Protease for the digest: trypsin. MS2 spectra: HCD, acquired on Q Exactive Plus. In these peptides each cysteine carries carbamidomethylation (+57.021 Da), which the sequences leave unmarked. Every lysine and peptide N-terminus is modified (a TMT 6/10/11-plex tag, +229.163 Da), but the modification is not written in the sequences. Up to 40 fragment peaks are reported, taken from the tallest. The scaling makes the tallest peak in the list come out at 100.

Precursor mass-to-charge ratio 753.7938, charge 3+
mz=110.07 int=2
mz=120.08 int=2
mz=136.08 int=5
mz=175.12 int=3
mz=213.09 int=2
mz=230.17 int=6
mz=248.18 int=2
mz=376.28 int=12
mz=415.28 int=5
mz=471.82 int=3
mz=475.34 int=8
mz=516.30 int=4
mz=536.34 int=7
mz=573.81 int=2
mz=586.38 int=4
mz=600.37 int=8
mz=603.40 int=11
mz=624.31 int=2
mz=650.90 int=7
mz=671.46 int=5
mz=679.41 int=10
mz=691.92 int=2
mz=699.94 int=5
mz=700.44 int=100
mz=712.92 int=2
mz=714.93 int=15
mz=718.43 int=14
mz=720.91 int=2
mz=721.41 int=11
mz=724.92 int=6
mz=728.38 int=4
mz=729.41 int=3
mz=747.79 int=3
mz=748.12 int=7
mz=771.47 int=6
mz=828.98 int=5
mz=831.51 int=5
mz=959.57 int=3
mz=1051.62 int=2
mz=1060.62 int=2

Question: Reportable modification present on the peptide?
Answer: Yes. Modification(s): deamidation on N11.

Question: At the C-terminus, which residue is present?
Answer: Lysine, K.

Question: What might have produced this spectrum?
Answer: KLEIEQTGALN[Deamidated]QVK, near certain

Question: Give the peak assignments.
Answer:
230.17 → cleaved tag
376.28 → y1
415.28 → b3^2
471.82 → b4^2
475.34 → y2
536.34 → b5^2
586.38 → y3-NH3
600.37 → b6^2
603.40 → y3
650.90 → b7^2
679.41 → b8^2
714.93 → b9^2
718.43 → y4
747.79 → p-H2O^3
748.12 → p-NH3^3
771.47 → b10^2
828.98 → b11^2
831.51 → y5
959.57 → y7
1060.62 → y8

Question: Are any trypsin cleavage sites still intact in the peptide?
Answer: Yes; the enzyme missed 1, after K1.